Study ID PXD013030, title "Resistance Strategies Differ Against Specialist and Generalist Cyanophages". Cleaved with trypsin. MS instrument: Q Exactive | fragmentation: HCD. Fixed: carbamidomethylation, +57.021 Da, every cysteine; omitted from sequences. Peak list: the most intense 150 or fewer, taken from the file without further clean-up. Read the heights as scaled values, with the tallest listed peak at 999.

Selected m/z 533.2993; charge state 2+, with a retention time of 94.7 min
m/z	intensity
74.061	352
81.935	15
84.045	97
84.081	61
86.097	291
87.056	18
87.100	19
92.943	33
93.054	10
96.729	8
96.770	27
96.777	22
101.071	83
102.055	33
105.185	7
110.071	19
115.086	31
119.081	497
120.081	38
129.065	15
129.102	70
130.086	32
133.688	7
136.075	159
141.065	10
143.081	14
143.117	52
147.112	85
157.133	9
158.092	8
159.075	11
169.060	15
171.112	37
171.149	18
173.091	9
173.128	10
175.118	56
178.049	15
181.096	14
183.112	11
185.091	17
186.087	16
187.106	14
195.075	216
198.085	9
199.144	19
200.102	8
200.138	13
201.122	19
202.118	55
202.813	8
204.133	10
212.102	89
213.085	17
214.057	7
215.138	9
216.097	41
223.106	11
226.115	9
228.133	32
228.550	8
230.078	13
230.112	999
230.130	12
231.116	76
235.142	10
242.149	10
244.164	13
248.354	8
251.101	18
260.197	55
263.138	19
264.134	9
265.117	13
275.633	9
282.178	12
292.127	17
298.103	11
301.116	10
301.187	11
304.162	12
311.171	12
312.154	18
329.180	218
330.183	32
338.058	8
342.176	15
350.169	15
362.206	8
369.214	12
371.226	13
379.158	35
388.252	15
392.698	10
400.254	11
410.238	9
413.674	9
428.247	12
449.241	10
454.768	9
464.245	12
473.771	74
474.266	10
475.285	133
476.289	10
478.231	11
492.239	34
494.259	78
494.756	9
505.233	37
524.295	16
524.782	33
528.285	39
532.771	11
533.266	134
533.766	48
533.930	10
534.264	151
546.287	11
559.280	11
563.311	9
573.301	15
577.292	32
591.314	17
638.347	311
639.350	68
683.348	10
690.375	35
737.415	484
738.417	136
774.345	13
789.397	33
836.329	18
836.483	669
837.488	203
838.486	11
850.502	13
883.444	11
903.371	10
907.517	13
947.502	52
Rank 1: TQVVYSQIK
Est. probability: 99%
Runners-up: none close
Modified residues: none
Calculated mass: 1064.5866 Da
Explained intensity: 69%
Cleavages seen: 7 of 8
Assignments:
230.112 b_2
836.483 y_7
737.415 y_6
74.061 a_1
638.347 y_5
86.097 immonium L/I
329.180 b_3
837.488 y_7 13C
136.075 immonium Y
738.417 y_6 13C
475.285 y_4
84.045 immonium Q-NH3
212.102 b_2-H2O
147.112 y_1
101.071 immonium Q
231.116 b_2 13C
473.771 y_8-H2O++
129.102 y_1-H2O
639.350 y_5 13C
84.081 immonium K-NH3
202.118 a_2
260.197 y_2
216.097 int(SQ)
379.158 int(YSQ)
492.239 int(YSQI)
524.782 prec-NH3++
228.133 int(QV)
130.086 y_1-NH3
330.183 b_3 13C
87.100 immonium L/I 13C
199.144 int(VV)
263.138 int(VY)
171.149 int(VV-CO)
251.101 int(YS)
312.154 b_3-NH3
591.314 b_5
213.085 b_2-NH3
524.295 prec-H2O++
388.252 y_3
350.169 int(VYS)
573.301 b_5-H2O
200.138 int(QV-CO)
371.226 y_3-NH3
311.171 b_3-H2O
428.247 b_4
369.214 y_6++
301.187 a_3
400.254 a_4
838.486 y_7 13C2
478.231 int(VYSQ)
223.106 int(YS-CO)
242.149 int(QI)
476.289 y_4 13C
235.142 int(VY-CO)
474.266 y_8-NH3++
198.085 int(SQ-H2O)
410.238 b_4-H2O
362.206 int(VVY)